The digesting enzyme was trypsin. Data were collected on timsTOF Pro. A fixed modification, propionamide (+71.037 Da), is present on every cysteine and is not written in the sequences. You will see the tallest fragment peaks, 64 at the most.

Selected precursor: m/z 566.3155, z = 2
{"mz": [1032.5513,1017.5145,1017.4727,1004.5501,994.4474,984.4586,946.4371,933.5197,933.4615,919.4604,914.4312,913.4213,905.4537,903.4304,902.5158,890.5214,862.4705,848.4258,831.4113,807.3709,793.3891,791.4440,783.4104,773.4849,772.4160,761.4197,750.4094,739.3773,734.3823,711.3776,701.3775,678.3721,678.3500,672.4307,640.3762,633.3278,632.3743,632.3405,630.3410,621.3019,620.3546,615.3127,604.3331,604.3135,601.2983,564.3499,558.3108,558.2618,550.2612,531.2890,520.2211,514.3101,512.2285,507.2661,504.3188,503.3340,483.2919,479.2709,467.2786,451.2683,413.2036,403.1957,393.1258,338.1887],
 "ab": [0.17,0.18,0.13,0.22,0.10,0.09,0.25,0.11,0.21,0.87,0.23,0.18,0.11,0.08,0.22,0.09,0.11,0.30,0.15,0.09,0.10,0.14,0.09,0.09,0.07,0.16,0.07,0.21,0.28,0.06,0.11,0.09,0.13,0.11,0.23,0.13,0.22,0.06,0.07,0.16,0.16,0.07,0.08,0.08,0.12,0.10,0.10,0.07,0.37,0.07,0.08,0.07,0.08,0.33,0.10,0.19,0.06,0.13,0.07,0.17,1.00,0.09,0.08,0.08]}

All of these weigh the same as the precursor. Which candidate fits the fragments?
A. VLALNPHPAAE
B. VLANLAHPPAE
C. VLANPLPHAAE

B; VLANLAHPPAE.

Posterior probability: 99%
Matched peaks:
mz,ion
413.2036,y4+
550.2612,y5+
564.3499,b6-H2O+
621.3019,y6+
734.3823,y7+
848.4258,y8+
919.4604,y9+
1032.5513,y10+